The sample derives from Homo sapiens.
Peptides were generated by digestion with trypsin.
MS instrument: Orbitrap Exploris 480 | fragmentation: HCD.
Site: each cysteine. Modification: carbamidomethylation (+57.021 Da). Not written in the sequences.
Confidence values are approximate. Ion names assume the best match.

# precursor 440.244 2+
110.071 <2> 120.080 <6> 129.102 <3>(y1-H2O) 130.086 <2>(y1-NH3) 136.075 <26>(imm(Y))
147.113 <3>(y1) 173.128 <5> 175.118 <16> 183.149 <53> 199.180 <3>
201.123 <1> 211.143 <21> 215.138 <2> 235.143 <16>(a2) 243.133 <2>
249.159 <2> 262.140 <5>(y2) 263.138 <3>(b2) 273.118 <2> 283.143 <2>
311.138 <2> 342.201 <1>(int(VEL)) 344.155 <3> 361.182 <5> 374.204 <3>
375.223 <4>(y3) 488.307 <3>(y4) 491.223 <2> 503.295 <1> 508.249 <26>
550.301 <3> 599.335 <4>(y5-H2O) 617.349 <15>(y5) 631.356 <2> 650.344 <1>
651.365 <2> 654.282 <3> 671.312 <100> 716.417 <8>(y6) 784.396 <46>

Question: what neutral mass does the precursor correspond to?
Result 878.473 Da; calc: (m/z − 1.00728) × 2.

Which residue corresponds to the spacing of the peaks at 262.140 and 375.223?
The two peaks differ by 113.083; this matches leucine or isoleucine (L/I), residue mass 113.084.

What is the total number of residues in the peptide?
Residue count: 7.

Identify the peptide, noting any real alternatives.
YVELLDK (confidence 0.99)